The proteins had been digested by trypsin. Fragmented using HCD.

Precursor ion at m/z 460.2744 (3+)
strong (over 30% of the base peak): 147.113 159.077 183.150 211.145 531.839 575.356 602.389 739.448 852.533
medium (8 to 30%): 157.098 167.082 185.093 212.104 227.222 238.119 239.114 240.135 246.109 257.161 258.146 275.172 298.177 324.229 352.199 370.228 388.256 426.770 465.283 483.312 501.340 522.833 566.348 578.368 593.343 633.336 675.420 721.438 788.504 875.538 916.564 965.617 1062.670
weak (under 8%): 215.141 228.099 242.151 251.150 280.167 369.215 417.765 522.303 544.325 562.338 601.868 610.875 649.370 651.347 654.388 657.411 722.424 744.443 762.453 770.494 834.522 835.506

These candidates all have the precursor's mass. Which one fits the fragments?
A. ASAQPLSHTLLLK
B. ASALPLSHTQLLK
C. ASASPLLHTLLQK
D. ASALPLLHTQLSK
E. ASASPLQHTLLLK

Candidate C.

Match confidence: confident, 99%
Fragment matches:
159.077,b2
531.839,y9^2
739.448,y6
852.533,y7
183.150,internal PL-28
211.145,internal PL
147.113,y1
602.389,y5
575.356,y10^2
258.146,y2-17
1062.670,y9
212.104,b3-18
965.617,y8
465.283,internal LLHT
298.177,internal SPL
257.161,y2-18
185.093,internal SP
501.340,y4
275.172,y2
370.228,y6^2
675.420,internal PLLHTL
426.770,y7^2
483.312,y8^2
388.256,y3
157.098,internal SP-28
522.833,y9-18^2
324.229,internal PLL
246.109,internal SAS
566.348,y10-18^2
721.438,y6-18
167.082,internal SP-18
352.199,internal LHT
239.114,internal HT
280.167,internal SPL-18
369.215,internal ASPL
562.338,internal PLLHT
242.151,internal LQ
228.099,internal SAS-18
654.388,y12^2
610.875,y11^2
835.506,y7-17
417.765,y7-18^2
722.424,y6-17
215.141,internal TL
834.522,y7-18
251.150,internal LH
601.868,y11-18^2